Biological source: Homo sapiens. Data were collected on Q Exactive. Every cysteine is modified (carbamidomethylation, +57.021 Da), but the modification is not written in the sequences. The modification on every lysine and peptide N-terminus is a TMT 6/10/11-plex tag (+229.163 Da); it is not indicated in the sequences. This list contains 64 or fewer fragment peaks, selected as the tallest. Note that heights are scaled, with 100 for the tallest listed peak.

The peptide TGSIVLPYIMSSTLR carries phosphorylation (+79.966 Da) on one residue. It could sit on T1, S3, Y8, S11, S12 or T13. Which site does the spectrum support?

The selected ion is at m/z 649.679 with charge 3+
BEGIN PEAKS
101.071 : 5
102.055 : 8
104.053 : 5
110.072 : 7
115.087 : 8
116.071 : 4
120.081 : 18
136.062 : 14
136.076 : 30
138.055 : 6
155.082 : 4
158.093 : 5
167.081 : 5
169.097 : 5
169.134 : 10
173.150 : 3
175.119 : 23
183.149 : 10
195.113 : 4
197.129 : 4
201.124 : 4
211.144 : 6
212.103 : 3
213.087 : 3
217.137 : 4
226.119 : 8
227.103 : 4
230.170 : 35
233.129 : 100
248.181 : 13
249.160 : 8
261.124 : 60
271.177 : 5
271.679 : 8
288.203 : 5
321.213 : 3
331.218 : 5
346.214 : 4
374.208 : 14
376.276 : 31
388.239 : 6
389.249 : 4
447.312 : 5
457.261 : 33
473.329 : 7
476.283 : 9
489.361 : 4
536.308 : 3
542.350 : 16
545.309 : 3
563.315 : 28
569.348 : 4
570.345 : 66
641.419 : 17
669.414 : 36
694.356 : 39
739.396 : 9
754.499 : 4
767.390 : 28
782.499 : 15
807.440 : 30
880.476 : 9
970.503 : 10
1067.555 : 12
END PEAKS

With the modification on S3 there is a fit to b1 at 331.218 and b2 at 388.239; with it on T1 there is not. Agreement with b5 at 767.390, y8 at 970.503 and y9 at 1067.555 is found for S3 but not for Y8. Ion(s) y5 at 563.315, y6 at 694.356 and y7 at 807.440: match for S3, no match for S11. So it is S3: TGS(ph)IVLPYIMSSTLR.

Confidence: 0.99
Annotated peaks: [(104.053, "M immonium"), (136.076, "Y immonium"), (158.093, "y1-NH3"), (175.119, "y1"), (183.149, "int. LP-CO"), (211.144, "int. LP"), (230.170, "intact tag"), (233.129, "int. PY-CO"), (261.124, "int. PY"), (271.177, "y2-NH3"), (288.203, "y2"), (331.218, "b1"), (374.208, "int. LPY"), (388.239, "b2"), (389.249, "y3"), (457.261, "b3-H3PO4"), (476.283, "y4"), (545.309, "y5-H2O"), (563.315, "y5"), (570.345, "b4-H3PO4"), (669.414, "b5-H3PO4"), (694.356, "y6"), (739.396, "a5"), (767.390, "b5"), (782.499, "b6-H3PO4"), (807.440, "y7"), (880.476, "b6"), (970.503, "y8"), (1067.555, "y9")]